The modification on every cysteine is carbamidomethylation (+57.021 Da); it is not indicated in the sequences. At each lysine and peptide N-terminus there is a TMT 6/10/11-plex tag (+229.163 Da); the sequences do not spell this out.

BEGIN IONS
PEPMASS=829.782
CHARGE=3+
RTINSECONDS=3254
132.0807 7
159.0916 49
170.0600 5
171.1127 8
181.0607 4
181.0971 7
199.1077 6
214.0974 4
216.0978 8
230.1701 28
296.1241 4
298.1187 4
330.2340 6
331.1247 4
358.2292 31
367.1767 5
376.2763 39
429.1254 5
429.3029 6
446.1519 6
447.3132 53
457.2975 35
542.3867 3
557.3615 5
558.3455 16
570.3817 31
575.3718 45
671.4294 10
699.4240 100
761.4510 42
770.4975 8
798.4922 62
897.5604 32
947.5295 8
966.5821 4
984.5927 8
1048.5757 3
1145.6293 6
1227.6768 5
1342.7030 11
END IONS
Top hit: QVLEVVSQDDPTWWQAK (99%)
Modified residues: only the fixed ones; Formula: C108[13C]8H177N25[15N]2O33; Theoretical neutral mass: 2486.3211 Da; Cleavages seen: 15 of 16; Order not fixed by the main ion series: Q8-D9
Identified fragments: {"699.4240": "b4", "798.4922": "b5", "447.3132": "y2", "159.0916": "imm W", "575.3718": "y3", "761.4510": "y4", "376.2763": "y1", "457.2975": "b2", "897.5604": "b6", "358.2292": "b1", "570.3817": "b3", "230.1701": "tag ion", "558.3455": "y3-NH3", "1342.7030": "b10", "671.4294": "a4", "947.5295": "y5", "216.0978": "SQ internal", "984.5927": "b7", "770.4975": "a5", "171.1127": "PT-CO internal", "181.0971": "PT-H2O internal", "429.3029": "a2", "330.2340": "a1", "446.1519": "SQDD internal", "199.1077": "PT internal", "1145.6293": "y7", "1227.6768": "b9", "557.3615": "y3-H2O", "966.5821": "b7-H2O", "331.1247": "SQD internal", "1048.5757": "y6", "542.3867": "a3"}

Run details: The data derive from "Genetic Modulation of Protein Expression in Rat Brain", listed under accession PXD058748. Organism(s): Rattus norvegicus. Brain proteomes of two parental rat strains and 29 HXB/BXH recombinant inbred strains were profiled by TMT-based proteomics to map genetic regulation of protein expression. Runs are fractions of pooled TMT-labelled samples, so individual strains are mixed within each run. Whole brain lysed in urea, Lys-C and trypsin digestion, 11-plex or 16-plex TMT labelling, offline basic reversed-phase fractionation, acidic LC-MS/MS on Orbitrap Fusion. Sample details: material: whole brain. The proteins underwent trypsin digestion. MS instrument: Orbitrap Fusion | fragmentation: HCD.